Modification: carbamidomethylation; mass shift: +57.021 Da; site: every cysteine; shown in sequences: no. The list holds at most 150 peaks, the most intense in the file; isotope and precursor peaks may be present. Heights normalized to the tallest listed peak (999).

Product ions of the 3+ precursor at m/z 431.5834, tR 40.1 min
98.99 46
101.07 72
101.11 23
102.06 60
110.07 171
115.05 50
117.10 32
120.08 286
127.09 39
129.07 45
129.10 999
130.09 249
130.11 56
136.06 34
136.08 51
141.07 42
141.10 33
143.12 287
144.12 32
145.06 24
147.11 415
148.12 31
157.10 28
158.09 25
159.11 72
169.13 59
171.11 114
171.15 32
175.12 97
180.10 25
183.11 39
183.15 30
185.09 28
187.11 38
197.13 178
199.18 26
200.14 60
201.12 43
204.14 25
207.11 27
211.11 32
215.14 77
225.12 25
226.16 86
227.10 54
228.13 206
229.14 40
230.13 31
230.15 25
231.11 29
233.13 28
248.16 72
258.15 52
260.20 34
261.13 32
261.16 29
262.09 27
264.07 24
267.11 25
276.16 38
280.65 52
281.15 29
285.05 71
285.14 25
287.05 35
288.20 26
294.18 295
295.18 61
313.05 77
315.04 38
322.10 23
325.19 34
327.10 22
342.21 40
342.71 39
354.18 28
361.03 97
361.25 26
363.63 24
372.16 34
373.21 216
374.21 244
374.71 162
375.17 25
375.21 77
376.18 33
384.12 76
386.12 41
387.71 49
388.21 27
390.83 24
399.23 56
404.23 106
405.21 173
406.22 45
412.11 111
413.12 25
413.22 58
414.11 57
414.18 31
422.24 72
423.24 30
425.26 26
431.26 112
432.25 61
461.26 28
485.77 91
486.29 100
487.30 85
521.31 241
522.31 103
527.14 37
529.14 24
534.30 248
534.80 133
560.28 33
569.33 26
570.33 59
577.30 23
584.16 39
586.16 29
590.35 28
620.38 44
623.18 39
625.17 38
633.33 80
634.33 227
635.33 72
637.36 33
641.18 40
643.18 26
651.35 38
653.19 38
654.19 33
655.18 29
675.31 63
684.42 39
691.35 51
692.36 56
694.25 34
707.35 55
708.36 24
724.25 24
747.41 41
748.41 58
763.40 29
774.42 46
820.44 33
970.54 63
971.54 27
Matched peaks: y1-H2O+ (129.10), y1+ (147.11), int PPV (294.18), Imm-F (120.08), y1-NH3+ (130.09), y9++ (534.30), Imm-H (110.07), y9++ M+1 (534.80), y8++ (485.77), b2+ (226.16), y2+ (248.16), y8+ (970.54), int PPV M+1 (295.18), Imm-E (102.06), y1-H2O+ M+1 (130.11), y10+++ (399.23), int PPVHFE (707.35), y6++ (387.71), y6+ (774.42), y5+ (637.36), int HFE (414.18), y1+ M+1 (148.12), y8+ M+1 (971.54), y3+ (361.25), y2-H2O+ (230.15), Imm-K (101.11)
What it could be:
1. PKPPVHFEITK, 99%
PTMs: none | Theoretical neutral mass: 1291.7289 Da | Explained intensity: 34% | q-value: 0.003 | Organism: Homo sapiens | Precursor neutral mass: 1291.728 Da | Stretches of unproven order: P4-V5, F7-E8

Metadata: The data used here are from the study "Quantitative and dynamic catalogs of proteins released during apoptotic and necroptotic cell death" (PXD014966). The sample was obtained from Homo sapiens. Sample conditions: time: 1 h; method: label-free. Protease for the digest: trypsin. Ions fragmented via HCD.